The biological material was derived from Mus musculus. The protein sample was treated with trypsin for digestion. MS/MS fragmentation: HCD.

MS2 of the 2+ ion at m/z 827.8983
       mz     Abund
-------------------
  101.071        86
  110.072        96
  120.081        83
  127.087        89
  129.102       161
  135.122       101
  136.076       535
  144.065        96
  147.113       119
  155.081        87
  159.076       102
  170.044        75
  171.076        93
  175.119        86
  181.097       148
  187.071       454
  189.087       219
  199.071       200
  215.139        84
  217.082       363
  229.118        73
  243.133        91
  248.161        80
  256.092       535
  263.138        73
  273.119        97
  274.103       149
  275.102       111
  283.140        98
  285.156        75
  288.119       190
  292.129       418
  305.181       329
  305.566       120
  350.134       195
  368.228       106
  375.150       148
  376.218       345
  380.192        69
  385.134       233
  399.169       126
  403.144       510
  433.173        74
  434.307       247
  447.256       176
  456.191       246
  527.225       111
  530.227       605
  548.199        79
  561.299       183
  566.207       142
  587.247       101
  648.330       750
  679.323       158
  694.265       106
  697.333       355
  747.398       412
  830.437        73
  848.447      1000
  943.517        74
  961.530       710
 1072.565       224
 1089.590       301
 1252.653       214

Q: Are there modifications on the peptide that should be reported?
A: No, none to report.

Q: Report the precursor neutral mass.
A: First m/z − 1.00728, then × 2: 1653.782 Da.

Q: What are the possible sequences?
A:
1) DTGEYQLTVSNAAGTK 0.99

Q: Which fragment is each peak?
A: 101.071: imm. Q, 129.102: y1-H2O+, 136.076: imm. Y, 147.113: y1+, 159.076: internal TG, 187.071: internal GE, 189.087: a2+, 199.071: b2-H2O+, 215.139: internal LT, 217.082: b2+, 248.161: y2+, 256.092: b3-H2O+, 273.119: internal SNA, 274.103: b3+, 288.119: internal TGE, 292.129: internal YQ, 305.181: y3+, 350.134: internal GEY, 375.150: a4+, 376.218: y4+, 385.134: b4-H2O+, 403.144: b4+, 447.256: y5+, 548.199: b5-H2O+, 561.299: y6+, 566.207: b5+, 648.330: y7+, 694.265: b6+, 747.398: y8+, 830.437: y9-H2O+, 848.447: y9+, 943.517: y10-H2O+, 961.530: y10+, 1072.565: y11-NH3+, 1089.590: y11+, 1252.653: y12+

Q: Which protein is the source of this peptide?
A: Titin (Ttn, A2ASS6), residues 19366 to 19381.